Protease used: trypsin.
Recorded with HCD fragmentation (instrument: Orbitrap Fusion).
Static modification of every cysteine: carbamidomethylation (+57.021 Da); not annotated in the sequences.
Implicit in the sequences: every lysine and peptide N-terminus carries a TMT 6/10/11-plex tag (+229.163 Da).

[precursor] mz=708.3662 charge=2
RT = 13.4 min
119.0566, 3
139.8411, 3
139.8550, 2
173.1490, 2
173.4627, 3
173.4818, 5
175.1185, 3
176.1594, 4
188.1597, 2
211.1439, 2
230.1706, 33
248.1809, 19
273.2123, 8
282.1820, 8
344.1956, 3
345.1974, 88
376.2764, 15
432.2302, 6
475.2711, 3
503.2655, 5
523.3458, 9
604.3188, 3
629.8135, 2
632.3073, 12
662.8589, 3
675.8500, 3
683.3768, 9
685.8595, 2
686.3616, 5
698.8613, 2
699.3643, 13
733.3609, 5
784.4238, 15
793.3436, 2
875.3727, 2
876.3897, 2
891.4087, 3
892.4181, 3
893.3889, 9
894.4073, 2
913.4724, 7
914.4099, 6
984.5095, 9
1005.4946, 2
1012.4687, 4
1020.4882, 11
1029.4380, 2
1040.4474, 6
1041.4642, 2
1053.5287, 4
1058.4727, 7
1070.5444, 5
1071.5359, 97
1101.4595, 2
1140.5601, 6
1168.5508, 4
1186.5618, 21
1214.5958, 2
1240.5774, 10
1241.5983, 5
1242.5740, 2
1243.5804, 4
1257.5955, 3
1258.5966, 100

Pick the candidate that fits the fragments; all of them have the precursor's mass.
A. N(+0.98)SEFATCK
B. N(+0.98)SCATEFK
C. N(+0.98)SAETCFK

Option C.

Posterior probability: 99%
Marked peaks:
1071.5359,y7
345.1974,b1
230.1706,tag ion
376.2764,y1
784.4238,y4
699.3643,p-18(2+)
632.3073,b4
683.3768,y3
984.5095,y6
893.3889,b6
523.3458,y2
913.4724,y5
432.2302,b2
503.2655,b3
733.3609,b5
1053.5287,y7-18
604.3188,a4
475.2711,a3
875.3727,b6-18